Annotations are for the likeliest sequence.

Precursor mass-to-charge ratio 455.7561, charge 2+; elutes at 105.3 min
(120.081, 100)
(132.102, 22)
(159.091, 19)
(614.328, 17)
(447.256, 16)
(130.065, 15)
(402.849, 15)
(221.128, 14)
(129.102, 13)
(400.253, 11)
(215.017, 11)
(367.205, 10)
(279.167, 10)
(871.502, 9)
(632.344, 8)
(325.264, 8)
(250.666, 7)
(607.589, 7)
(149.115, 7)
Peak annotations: 132.102 y1, 279.167 y2, 400.253 b4, 632.344 b6, 614.328 b6-H2O, 120.081 Imm-F
Candidate: KGTIMTFL
Probability correct: 90%
Modifications: none; Backbone bonds with an ion: 3 of 7; Source protein: D-dopachrome decarboxylase (DDT, A0A8W4FG18); Position in protein: 111-118; Protein's organism: Sus scrofa; Observed mass: 909.498 Da; Residues whose order the peaks leave open: K1-I4, M5-T6

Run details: The sample under study is from Sus scrofa domesticus. Proteolytic enzyme: trypsin. Precursors were fragmented using HCD; instrument: Q Exactive HF.